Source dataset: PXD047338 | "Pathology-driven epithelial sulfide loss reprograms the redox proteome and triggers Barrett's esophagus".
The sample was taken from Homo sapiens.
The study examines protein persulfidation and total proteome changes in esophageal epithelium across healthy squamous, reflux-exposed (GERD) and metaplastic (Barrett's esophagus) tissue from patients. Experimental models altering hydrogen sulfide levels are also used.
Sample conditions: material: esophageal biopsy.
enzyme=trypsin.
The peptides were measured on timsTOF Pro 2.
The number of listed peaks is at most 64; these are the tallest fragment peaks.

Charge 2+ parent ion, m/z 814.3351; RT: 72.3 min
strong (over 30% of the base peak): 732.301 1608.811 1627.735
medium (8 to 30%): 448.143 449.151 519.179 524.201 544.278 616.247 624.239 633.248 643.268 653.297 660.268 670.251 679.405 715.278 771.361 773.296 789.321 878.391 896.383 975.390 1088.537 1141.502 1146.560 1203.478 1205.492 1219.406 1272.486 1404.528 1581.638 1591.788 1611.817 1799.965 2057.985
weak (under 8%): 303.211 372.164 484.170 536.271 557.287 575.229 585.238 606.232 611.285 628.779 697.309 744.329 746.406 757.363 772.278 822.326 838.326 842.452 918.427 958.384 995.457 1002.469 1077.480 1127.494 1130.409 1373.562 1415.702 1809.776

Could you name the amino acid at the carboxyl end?
Alanine, i.e. A.

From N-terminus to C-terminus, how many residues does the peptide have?
15 amino acid residues.

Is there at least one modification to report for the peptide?
Yes. Modification list: oxidation on M2.

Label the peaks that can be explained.
653.30 y6, 896.38 y8 +GW, 995.46 y9 +V, 448.14 b4, 519.18 b5 +A, 732.30 b7 +NV, 789.32 b8 +G, 975.39 b9 +W, 1203.48 b11 +NN, 822.33 y7-NH3, 878.39 y8-H2O, 715.28 b7-NH3, 772.28 b8-NH3, 958.38 b9-NH3, 1272.49 b12-H2O, 1373.56 b13-H2O

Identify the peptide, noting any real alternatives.
* DM(ox)NAANVGWNNSTFA (secure)

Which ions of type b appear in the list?
b4, b5, b7, b8, b9 and b11.

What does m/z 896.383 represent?
For m/z 896.383, the assignment is y8: the last 8 residues (GWNNSTFA), charge 1+.